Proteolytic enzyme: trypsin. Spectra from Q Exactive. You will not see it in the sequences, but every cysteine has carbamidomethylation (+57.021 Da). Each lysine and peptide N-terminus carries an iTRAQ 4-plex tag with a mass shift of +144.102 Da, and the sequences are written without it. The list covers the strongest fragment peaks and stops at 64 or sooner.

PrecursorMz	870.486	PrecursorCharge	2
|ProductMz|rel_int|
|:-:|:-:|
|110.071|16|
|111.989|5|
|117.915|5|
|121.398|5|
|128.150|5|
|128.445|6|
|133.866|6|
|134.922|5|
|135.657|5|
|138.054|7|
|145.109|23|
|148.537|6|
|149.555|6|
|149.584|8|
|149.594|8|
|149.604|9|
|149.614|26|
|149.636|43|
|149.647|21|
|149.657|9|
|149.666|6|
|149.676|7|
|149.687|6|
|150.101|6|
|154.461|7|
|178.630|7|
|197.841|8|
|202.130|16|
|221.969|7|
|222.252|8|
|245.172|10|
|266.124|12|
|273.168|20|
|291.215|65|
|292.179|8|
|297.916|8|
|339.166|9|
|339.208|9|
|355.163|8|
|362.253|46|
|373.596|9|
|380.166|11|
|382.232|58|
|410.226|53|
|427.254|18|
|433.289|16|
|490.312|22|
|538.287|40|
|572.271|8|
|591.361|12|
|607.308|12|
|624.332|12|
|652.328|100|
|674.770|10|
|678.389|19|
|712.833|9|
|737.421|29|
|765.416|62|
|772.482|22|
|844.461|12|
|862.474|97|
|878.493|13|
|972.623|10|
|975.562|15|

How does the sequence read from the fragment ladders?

Precursor m/z 870.486, charge 2+, neutral mass 1738.957 Da.

y ladder, starting at 19.018 for water plus a proton, read from the C-terminus:
y1 291.215: +272.197 = K(+144.10)
y2 362.253: +71.038 = A
y3 433.289: +71.036 = A
y4 490.312: +57.023 = G
y5 591.361: +101.049 = T
y6 678.389: +87.028 = S
y8 862.474: +184.085 = a gap consistent with P + S
MH+ minus the last y ion: 877.49 = an unresolved gap

The b ladder begins at 1.007 (a proton) and is read from the N-terminus:
b1 202.130: +201.123 = G with the terminal +144.10
b2 273.168: +71.038 = A
b3 410.226: +137.058 = H
b4 538.287: +128.061 = Q
b5 652.328: +114.041 = N
b6 765.416: +113.088 = L/I
b7 878.493: +113.077 = L/I
b8 975.562: +97.069 = P

Across the two ladders, b 975.562 to the complement of y 678.389: 87.02 = S

matched_peptide = GAHQNIIPSSTGAAK; calculated_mass = 1738.957 Da. Note that the steps do not separate L from I.

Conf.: firm
Ions assigned:
291.215,y1
362.253,y2
433.289,y3
490.312,y4
591.361,y5
678.389,y6
862.474,y8
202.130,b1
273.168,b2
410.226,b3
538.287,b4
652.328,b5
765.416,b6
878.493,b7
975.562,b8
844.461,y8-H2O
245.172,a2
382.232,a3
624.332,a5
737.421,a6
266.124,internal-HQ
380.166,internal-HQN
110.071,imm H
145.109,cleaved tag